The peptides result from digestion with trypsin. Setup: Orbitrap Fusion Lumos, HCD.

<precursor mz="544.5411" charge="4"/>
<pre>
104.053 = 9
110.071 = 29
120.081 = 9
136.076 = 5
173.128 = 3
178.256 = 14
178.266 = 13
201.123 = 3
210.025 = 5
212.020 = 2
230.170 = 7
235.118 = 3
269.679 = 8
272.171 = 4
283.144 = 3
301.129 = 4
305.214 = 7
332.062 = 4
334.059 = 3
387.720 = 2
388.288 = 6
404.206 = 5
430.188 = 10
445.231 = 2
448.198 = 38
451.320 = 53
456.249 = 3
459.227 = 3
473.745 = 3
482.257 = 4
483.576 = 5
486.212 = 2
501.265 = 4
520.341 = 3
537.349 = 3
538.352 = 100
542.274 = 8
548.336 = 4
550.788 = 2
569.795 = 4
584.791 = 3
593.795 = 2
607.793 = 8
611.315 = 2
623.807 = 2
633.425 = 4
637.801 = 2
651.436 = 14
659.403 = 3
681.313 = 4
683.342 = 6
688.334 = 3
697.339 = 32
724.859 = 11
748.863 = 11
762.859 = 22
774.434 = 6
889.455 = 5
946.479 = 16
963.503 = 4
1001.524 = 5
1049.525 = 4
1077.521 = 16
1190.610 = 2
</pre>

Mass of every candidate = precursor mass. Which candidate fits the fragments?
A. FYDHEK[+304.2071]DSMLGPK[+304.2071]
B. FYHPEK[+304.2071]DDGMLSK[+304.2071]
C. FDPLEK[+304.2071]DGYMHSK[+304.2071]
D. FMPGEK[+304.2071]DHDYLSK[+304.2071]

Answer: B (FYHPEK[+304.2071]DDGMLSK[+304.2071]).

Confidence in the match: very high
Ion assignments:
- 538.35: y2
- 451.32: y1
- 448.20: b3
- 697.34: b9++
- 110.07: H immonium
- 762.86: b10++
- 946.48: int PEK[+304.2071]DDG
- 651.44: y3
- 430.19: b3-H2O
- 120.08: F immonium
- 104.05: M immonium
- 269.68: y2++
- 305.21: tag ion
- 774.43: int PEK[+304.2071]D
- 136.08: Y immonium
- 889.46: int PEK[+304.2071]DD
- 633.43: y3-H2O
- 301.13: int YH
- 548.34: int K[+304.2071]D
- 283.14: a2
- 173.13: int LS-CO
- 688.33: b9-H2O++
- 520.34: y2-H2O
- 659.40: int PEK[+304.2071]
- 235.12: int HP
- 201.12: int LS
- 611.32: b7++